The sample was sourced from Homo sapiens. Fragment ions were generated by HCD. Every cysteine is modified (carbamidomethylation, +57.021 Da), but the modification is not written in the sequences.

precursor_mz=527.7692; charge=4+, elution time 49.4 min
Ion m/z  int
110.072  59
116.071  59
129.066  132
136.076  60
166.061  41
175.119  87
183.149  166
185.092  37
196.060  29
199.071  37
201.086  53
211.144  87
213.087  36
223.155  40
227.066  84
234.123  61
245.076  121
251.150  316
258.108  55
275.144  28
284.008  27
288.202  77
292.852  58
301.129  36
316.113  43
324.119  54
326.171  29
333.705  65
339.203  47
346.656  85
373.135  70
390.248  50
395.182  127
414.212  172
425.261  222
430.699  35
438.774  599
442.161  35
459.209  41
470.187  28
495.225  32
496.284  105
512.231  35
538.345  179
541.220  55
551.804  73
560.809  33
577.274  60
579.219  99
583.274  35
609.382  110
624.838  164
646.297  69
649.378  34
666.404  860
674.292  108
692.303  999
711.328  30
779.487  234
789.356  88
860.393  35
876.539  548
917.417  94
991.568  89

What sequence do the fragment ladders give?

Precursor m/z 527.7692, charge 4+, neutral mass 2107.048 Da.

With water plus a proton (19.018) as the starting point, the y ladder from the C-terminus reads:
y1 175.119: +156.101 = R
y2 288.202: +113.083 = L/I
y3 425.261: +137.059 = H
y4 538.345: +113.084 = L/I
y5 609.382: +71.037 = A
y6 666.404: +57.022 = G
y7 779.487: +113.083 = L/I
y8 876.539: +97.052 = P
y9 991.568: +115.029 = D
Step from the final y ion to the whole peptide (MH+): 1116.49 = residues left unassigned

Series: b; read from: N-terminus; start: a proton (1.007):
b2 251.150: +250.143 = a gap that could be H + L/I
b3 414.212: +163.062 = Y
b4 577.274: +163.062 = Y
b5 692.303: +115.029 = D
b6 789.356: +97.053 = P
b7 860.393: +71.037 = A
b8 917.417: +57.024 = G

Joining the ladders at b 917.417 and y 991.568: 200.08 = a gap that could be A + E

Partial sequence: <250.143>YYDPAG<200.08>DPLGALHLR. Each L may be isoleucine.

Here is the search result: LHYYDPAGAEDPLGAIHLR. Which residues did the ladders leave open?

250.143: LH, 250.143 by calculation
200.08: AE, 200.080 by calculation
The whole peptide comes to 2107.049 Da, against 2107.048 measured.

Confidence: confident, 99%
Interpreted peaks:
110.07 → immonium H
129.07 → int. AG
136.08 → immonium Y
175.12 → y1
183.15 → int. PL-CO
185.09 → int. DP-CO
201.09 → int. AE
211.14 → int. PL
213.09 → int. DP
223.16 → a2
227.07 → int. ED-H2O
245.08 → int. ED
251.15 → b2
258.11 → int. GAE
288.20 → y2
292.85 → y8^3
301.13 → int. HY
316.11 → int. AED
326.17 → int. DPL
333.71 → y6^2
339.20 → int. PLGA
346.66 → b5^2
373.14 → int. GAED
390.25 → y7^2
395.18 → b6^2
414.21 → b3
425.26 → y3
430.70 → b7^2
438.77 → y8^2
442.16 → int. YYD
459.21 → b8^2
496.28 → y9^2
538.35 → y4
551.80 → y10-H2O^2
560.81 → y10^2
577.27 → b4
579.22 → int. HYYD
609.38 → y5
624.84 → y12^2
649.38 → y6-NH3
666.40 → y6
674.29 → b5-H2O
692.30 → b5
779.49 → y7
789.36 → b6
860.39 → b7
876.54 → y8
917.42 → b8
991.57 → y9